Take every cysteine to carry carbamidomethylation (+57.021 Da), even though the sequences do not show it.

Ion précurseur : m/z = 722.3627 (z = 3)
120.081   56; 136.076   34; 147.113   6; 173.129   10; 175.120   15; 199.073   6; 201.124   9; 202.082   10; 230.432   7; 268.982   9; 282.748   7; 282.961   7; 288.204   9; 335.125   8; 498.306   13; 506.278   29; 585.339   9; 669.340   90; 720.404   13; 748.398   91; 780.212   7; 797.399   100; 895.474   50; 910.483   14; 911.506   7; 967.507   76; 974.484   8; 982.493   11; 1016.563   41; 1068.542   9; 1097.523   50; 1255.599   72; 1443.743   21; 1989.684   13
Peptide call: RLIDSYFSDTGLQYSMIR, 0.99
Mods: none; Formula: C96H149N25O30S; Precursor mass error: +1.8 ppm; Share of listed intensity explained: 81%; Bond coverage: 13 of 17; From protein: Glucosylceramidase (LOC113503017, A0A7E5WJU5); Precursor neutral mass: 2164.066 Da; Stretches of unproven order: R1-D4, S15-M16
Interpreted peaks: 797.399 is y6 | 748.398 is b6 | 669.340 is y5 | 967.507 is y8 | 1255.599 is b11 | 120.081 is Imm-F | 895.474 is b7 | 1097.523 is b9 | 136.076 is Imm-Y | 506.278 is y4 | 175.120 is y1 | 910.483 is y7 | 720.404 is a6 | 498.306 is b4 | 982.493 is b8 | 1068.542 is y9 | 585.339 is b5 | 288.204 is y2

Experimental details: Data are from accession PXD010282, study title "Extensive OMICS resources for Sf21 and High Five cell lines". Organisms in this study: Spodoptera frugiperda and Trichoplusia ni. Conditions of this sample: strain: High Five; material: cells; extract: tryptic peptides, high pH reversed-phase prefractionated; method: MaxQuant Andromeda peak list, HCD FTMS. Proteins were subjected to digestion with trypsin. The peak lists were processed by MaxQuant, which moves fragments of known charge to their 1+ m/z.